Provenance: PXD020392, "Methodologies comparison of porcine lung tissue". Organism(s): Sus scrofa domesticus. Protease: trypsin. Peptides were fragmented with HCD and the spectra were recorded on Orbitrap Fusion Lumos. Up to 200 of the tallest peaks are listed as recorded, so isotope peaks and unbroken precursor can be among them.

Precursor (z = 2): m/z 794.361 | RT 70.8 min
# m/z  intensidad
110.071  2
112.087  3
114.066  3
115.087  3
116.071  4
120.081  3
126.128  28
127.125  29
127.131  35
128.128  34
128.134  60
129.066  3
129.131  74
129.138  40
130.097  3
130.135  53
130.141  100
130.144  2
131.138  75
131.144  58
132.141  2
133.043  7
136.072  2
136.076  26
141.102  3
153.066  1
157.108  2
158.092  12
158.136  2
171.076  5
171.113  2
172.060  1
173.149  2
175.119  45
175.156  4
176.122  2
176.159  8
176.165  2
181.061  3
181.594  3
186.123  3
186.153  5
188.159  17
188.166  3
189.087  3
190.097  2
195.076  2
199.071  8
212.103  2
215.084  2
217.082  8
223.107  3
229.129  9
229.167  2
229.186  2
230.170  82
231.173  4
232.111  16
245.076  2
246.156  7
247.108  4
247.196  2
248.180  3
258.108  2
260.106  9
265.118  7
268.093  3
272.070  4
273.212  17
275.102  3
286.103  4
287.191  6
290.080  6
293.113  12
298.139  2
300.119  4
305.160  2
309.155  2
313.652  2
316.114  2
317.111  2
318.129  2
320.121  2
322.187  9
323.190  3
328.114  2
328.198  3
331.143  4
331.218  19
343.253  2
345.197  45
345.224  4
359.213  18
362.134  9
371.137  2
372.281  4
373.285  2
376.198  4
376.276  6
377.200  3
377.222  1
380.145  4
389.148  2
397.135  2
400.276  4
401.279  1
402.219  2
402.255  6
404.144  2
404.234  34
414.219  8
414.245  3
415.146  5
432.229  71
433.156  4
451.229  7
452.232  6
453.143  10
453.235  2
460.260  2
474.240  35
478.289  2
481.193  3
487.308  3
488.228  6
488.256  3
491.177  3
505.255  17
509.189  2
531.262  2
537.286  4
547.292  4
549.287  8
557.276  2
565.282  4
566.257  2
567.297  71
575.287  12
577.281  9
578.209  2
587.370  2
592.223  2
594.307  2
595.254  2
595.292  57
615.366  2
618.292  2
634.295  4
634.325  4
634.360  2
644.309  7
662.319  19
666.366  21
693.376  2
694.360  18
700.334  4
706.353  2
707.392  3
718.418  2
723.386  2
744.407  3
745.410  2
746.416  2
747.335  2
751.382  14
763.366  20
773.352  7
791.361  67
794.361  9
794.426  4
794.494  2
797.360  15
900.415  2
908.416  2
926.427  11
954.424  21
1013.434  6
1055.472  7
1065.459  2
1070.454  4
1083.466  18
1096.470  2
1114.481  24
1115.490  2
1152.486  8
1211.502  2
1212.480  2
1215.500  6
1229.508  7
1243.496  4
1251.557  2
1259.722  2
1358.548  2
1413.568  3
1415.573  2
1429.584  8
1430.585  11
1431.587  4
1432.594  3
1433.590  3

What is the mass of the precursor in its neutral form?
1586.707 Da, where the mass equals 2 times (m/z − 1.00728).

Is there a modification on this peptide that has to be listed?
Yes, the peptide carries a TMT 6/10/11-plex tag on the N-terminus and carbamidomethylation on C8.

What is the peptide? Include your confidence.
(tmt)-EDTSEYEC(cam)VAR, confident, 99%

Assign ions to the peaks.
ion	m/z
reporter ion	130.141
intact tag	230.170
reporter ion	131.138
reporter ion	129.131
b(5)	791.361
reporter ion	128.134
reporter ion	131.144
reporter ion	130.135
y(1)	175.119
reporter ion	129.138
b(2)	474.240
reporter ion	127.131
reporter ion	128.128
reporter ion	127.125
reporter ion	126.128
immonium Y	136.076
y(9)	1114.481
b(6)	954.424
a(5)	763.366
a(1)	331.218
b(4)	662.319
b(7)	1083.466
b(1)	359.213
y(4)	505.255
y(6)	797.360
y(1)-NH3	158.092
b(3)	575.287
a(6)	926.427
int. YEC(cam)	453.143
int. SEY-H2O	362.134
y(2)-NH3	229.129
precursor++	794.361
immonium C(cam)	133.043
y(2)	246.156
y(10)	1229.508
b(5)-H2O	773.352
a(7)	1055.472
b(4)-H2O	644.309
y(8)	1013.434
y(4)-NH3	488.228
a(8)	1215.500
y(3)	345.224
a(4)	634.325
int. TSE-H2O	300.119
a(3)	547.292
intact tag isotope	231.173
int. C(cam)VA	331.143
int. SEY	380.145
b(8)	1243.496
y(5)	634.295
int. DTSE	433.156
y(3)-NH3	328.198
immonium R-NH3	112.087
int. TSEY	481.193
int. EC(cam)V	389.148
int. EC(cam)V-H2O	371.137
int. SEYE	509.189
int. TSE	318.129
y(1)-H2O	157.108
y(1) isotope	176.122
b(3)-H2O	557.276
y(9)-H2O	1096.470
y(9) isotope	1115.490
reporter ion	130.144
reporter ion isotope	132.141
y(10)-NH3	1212.480
b(7)-H2O	1065.459
y(10)-H2O	1211.502

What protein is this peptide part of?
Hemicentin-1 (HMCN1, A0A287BDY5), residues 4503 to 4513; the same sequence is also encoded elsewhere (other genes: 16).

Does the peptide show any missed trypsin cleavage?
Missed cleavages: none.

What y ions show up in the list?
y1, y2, y3, y4, y5, y6, y8, y9 and y10.